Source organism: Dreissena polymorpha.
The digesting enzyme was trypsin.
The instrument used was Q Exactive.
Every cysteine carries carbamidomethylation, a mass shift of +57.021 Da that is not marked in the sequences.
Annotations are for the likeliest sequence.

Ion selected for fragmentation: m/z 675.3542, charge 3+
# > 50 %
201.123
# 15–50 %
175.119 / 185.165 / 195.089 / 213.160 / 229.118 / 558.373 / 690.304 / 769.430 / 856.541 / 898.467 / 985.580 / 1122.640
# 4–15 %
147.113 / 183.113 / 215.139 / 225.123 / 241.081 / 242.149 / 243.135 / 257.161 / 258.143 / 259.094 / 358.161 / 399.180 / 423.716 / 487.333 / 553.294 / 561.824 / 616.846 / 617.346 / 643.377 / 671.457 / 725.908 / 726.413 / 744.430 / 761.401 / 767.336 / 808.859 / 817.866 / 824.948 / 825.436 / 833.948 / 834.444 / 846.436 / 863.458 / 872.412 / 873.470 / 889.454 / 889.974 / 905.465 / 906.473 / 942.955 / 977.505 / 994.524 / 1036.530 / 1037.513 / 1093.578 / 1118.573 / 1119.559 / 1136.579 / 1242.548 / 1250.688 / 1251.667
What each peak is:
- y1 +K, 147.113
- y4 +ALR, 487.333
- y5 +A, 558.373
- y6 +I, 671.457
- y8 +GQ, 856.541
- y9 +E, 985.580
- y10 +H, 1122.640
- y10++, 561.824
- y11 +Q, 1250.688
- y13++ +SL, 725.908
- y14++ +S, 769.430
- y15++ +E, 833.948
- y16++ +E, 898.467
- b2 +DL, 229.118
- b3 +E, 358.161
- y11-H2O++, 616.846
- y11-NH3++, 617.346
- y15-H2O++, 824.948
- y15-NH3++, 825.436
- y16-H2O++, 889.454
- a2, 201.123
- internal LE-CO, 215.139
- internal LE-H2O, 225.123
- internal EE-H2O, 241.081
- internal LQ, 242.149
- internal LE, 243.135
- internal EE, 259.094
- y13++ 13C, 726.413
- y15++ 13C, 834.444
Best match: DLEESSLQHEGQIAALRK (0.99)
Molecular formula: C85H142N26O31
Mass error: +3.6 ppm
Bond coverage: 12 of 17
Residues the ladder does not order: D1-L2, S6-L7, G11-Q12, A15-R17